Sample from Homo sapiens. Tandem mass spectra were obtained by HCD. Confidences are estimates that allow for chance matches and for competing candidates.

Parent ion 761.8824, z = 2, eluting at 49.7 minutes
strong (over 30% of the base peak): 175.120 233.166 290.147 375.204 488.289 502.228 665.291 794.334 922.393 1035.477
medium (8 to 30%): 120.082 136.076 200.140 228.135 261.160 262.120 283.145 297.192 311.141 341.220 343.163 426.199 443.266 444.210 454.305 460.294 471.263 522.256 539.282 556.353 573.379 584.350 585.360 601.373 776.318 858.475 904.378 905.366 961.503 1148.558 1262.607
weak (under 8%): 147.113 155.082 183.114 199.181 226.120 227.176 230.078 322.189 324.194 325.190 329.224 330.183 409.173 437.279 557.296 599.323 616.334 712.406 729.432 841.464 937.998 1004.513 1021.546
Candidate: LFNLLQEYPDDR (near certain)
Modifications: none | Molecular formula: C69H103N17O22 | Precursor error: +2.6 ppm | Taxon: Homo sapiens | Neutral mass: 1521.750 Da | Residues the ladder does not order: L1-F2, P9-D10
Ions assigned: 120.082 immonium F | 136.076 immonium Y | 175.120 y1 | 199.181 int LL-CO | 200.140 int NL-CO | 227.176 int LL | 228.135 int NL | 233.166 a2 | 261.160 b2 | 262.120 int FN | 290.147 y2 | 341.220 int NLL | 375.204 b3 | 460.294 a4 | 471.263 b4-NH3 | 488.289 b4 | 502.228 y4 | 573.379 a5 | 584.350 b5-NH3 | 601.373 b5 | 665.291 y5 | 712.406 b6-NH3 | 729.432 b6 | 776.318 y6-H2O | 794.334 y6 | 858.475 b7 | 904.378 y7-H2O | 905.366 y7-NH3 | 922.393 y7 | 1004.513 b8-NH3 | 1021.546 b8 | 1035.477 y8 | 1148.558 y9 | 1262.607 y10